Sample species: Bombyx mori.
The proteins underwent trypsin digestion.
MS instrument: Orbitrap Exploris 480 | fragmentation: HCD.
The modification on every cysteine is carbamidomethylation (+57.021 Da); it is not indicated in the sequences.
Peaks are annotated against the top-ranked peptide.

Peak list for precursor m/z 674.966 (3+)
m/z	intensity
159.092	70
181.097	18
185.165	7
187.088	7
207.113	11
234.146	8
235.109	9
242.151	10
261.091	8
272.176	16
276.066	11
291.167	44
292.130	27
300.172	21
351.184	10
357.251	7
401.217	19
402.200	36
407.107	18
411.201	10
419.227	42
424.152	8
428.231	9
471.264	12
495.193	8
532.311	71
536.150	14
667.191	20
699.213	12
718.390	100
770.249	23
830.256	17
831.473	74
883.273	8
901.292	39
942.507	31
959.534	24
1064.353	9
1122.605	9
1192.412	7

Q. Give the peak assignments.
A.
- 718.390: y6
- 831.473: y7
- 532.311: y5
- 159.092: immonium W
- 291.167: y3
- 419.227: y4
- 901.292: b7
- 402.200: y4-NH3
- 942.507: y8-NH3
- 292.130: internal-YQ
- 959.534: y8
- 300.172: internal-LW
- 667.191: b5
- 401.217: y4-H2O
- 407.107: b3
- 830.256: b6
- 272.176: internal-LW-CO
- 536.150: internal-N[+0.9840]CME
- 471.264: y8-H2O++
- 276.066: internal-N[+0.9840]C
- 207.113: internal-YA-CO
- 242.151: internal-QL
- 351.184: y6-NH3++
- 428.231: internal-QLW
- 1122.605: y9
- 1064.353: b8
- 235.109: internal-YA
- 234.146: y2
- 495.193: internal-MEYA
- 424.152: internal-MEY
- 261.091: internal-ME
- 883.273: b7-H2O
- 1192.412: b9

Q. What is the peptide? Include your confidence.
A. MN[+0.9840]CMEYAYQLWLQGSK
Estimated confidence: fairly high, 95%

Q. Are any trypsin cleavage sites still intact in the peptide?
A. The peptide contains none.

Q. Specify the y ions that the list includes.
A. y2, y3, y4, y5, y6, y7, y8 and y9.